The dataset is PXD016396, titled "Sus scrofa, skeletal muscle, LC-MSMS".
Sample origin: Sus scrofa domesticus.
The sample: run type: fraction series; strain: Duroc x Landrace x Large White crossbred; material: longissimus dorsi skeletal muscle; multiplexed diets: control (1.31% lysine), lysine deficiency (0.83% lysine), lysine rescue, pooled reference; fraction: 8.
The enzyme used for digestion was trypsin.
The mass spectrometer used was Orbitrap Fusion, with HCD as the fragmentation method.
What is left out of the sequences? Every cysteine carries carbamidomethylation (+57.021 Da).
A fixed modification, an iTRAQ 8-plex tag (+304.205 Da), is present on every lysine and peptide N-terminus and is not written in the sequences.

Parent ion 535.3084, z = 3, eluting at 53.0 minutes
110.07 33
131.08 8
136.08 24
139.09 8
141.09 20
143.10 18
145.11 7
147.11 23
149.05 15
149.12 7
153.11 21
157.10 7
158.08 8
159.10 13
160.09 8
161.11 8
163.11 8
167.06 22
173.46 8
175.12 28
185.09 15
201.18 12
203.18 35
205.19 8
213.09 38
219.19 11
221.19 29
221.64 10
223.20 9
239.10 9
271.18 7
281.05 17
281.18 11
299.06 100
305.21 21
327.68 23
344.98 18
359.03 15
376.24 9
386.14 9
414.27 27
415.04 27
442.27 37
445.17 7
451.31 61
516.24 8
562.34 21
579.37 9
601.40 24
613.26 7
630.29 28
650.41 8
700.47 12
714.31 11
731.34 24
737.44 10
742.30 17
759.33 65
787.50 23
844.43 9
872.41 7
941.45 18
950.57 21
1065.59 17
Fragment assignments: 110.07 [imm(H)], 136.08 [imm(Y)], 175.12 [y1], 221.64 [b1++], 271.18 [y2-NH3], 327.68 [b3++], 414.27 [a1], 442.27 [b1], 601.40 [y5], 700.47 [y6], 787.50 [y7], 950.57 [y8], 1065.59 [y9]
Rank 1: HPDYSVSLLLR
Chance of being right: 0.99
Modifications: only the fixed ones; Molecular formula: C66[13C]7H118N19[15N]O20; Bonds covered: 7 of 10; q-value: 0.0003; Observed mass: 1602.903 Da